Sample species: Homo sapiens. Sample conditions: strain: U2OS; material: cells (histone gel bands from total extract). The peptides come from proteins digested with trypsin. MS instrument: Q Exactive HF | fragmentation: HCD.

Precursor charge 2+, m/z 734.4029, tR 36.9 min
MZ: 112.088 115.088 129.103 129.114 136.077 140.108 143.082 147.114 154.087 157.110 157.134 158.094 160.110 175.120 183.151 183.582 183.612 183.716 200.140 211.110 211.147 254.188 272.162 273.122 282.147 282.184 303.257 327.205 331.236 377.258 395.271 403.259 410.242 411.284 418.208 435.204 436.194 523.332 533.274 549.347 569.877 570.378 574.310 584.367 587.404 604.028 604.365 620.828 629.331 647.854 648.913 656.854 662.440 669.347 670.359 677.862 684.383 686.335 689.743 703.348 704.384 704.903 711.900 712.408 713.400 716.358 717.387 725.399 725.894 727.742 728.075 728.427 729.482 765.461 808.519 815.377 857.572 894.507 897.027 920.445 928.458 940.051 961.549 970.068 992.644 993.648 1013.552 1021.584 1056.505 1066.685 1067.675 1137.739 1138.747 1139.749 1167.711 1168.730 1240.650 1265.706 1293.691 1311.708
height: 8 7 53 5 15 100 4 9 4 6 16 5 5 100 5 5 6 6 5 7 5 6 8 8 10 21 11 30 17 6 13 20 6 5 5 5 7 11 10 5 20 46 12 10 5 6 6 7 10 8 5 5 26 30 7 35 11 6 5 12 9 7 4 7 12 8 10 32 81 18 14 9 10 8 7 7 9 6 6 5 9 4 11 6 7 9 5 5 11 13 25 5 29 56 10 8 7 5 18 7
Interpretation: LPK[Propionyl]QIEERNER - highly likely, 90%
Modifications: propionylation on K3
Chemical formula: C62H106N20O21
Monoisotopic mass: 1466.7841 Da
Precursor error: +4.8 ppm
Explained intensity: 34%
Bonds covered: 8 of 10
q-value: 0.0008
Protein's organism: Homo sapiens
Precursor neutral mass: 1466.791 Da
Order taken from the database: I5-E6, N9-E10
Assigned peaks:
m/z 175.120: y1
m/z 418.208: y3
m/z 574.310: y4
m/z 703.348: y5
m/z 629.331: y9^2
m/z 677.862: y10^2
m/z 211.147: b2
m/z 395.271: b3
m/z 523.332: b4
m/z 765.461: b6
m/z 894.507: b7
m/z 1293.691: b10
m/z 157.110: y1-H2O
m/z 158.094: y1-NH3
m/z 686.335: y5-NH3
m/z 815.377: y6-NH3
m/z 928.458: y7-NH3
m/z 1056.505: y8-NH3
m/z 1240.650: y9-NH3
m/z 620.828: y9-NH3^2
m/z 669.347: y10-NH3^2
m/z 377.258: b3-H2O
m/z 183.151: a2
m/z 725.399: precursor-H2O^2
m/z 725.894: precursor-NH3^2
m/z 410.242: internal-PK[Propionyl]Q
m/z 112.088: immonium R-NH3
m/z 129.114: immonium R